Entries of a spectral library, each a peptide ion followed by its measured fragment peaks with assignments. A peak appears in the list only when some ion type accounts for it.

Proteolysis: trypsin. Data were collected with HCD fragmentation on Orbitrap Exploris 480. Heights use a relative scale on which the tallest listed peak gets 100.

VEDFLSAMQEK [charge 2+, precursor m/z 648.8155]
101.072:8 <immonium Q>
102.056:18 <immonium E>
104.054:10 <immonium M>
120.082:42 <immonium F>
129.103:55 <y1-H2O+>
147.114:15 <y1+>
201.125:87 <a2+>
229.119:60 <b2+>
235.110:12 <DF-CO internal>
245.079:12 <ED internal>
261.164:8 <FL internal>
263.104:12 <DF internal>
344.147:61 <b3+>
387.192:11 <y3-NH3+>
392.150:15 <EDF internal>
404.215:11 <y3+>
463.221:17 <a4+>
491.219:9 <b4+>
535.256:23 <y4+>
606.296:25 <y5+>
693.328:95 <y6+>
806.413:59 <y7+>
953.493:36 <y8+>
1068.516:100 <y9+>
Confidence: near certain, 99%

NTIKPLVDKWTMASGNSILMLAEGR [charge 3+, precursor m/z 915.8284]
159.093:20 <immonium W>
188.105:27 <a2+>
198.088:37 <b2-H2O+>
216.099:93 <b2+>
232.142:19 <y2+>
242.188:36 <IK internal>
301.190:17 <a3+>
311.174:56 <b3-H2O+>
329.182:39 <b3+>
361.187:22 <y3+>
432.223:30 <y4+>
545.304:41 <y5+>
553.334:23 <PLVDK internal>
676.350:53 <y6+>
766.480:16 <b7+>
789.434:80 <y7+>
881.511:20 <b8+>
902.518:27 <y8+>
909.821:18 <prec-H2O+++>
989.552:40 <y9+>
1103.592:24 <y10+>
1136.597:27 <y21-NH3++>
1145.104:87 <y21++>
1160.621:62 <y11+>
1209.138:30 <y22++>
1247.650:100 <y12+>
1318.684:73 <y13+>
1449.730:42 <y14+>
1550.800:46 <y15+>
Confidence: near certain, 99%

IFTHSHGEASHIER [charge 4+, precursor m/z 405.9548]
110.072:91 <immonium H>
120.082:87 <immonium F>
175.120:43 <y1+>
225.100:47 <HS internal>
233.166:32 <a2+>
239.115:23 <TH internal>
277.656:30 <y4++>
417.248:46 <y3+>
420.536:100 <y11+++>
449.722:26 <y8++>
454.219:64 <y12+++>
503.242:33 <y13+++>
503.577:45 <y13+++ isotope>
518.253:59 <y9++>
554.304:29 <y4+>
561.773:63 <y10++>
630.300:19 <y11++>
641.340:23 <y5+>
680.829:26 <y12++>
712.376:18 <y6+>
841.428:17 <y7+>
898.443:63 <y8+>
Confidence: near certain, 99%

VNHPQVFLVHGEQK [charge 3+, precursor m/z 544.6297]
110.072:100 <immonium H>
120.081:37 <immonium F>
129.103:96 <y1-H2O+>
130.087:21 <y1-NH3+>
147.113:35 <y1+>
185.167:22 <LV-CO internal>
213.160:25 <LV internal>
226.119:32 <PQ internal>
258.147:19 <y2-NH3+>
299.653:32 <y5++>
351.179:48 <b3+>
461.237:54 <y4+>
576.293:17 <b5+>
598.299:74 <y5+>
641.355:57 <y11++>
675.365:27 <b6+>
697.370:35 <y6+>
810.456:20 <y7+>
822.437:26 <b7+>
935.517:28 <b8+>
957.510:24 <y8+>
1056.591:27 <y9+>
Confidence: near certain, 99%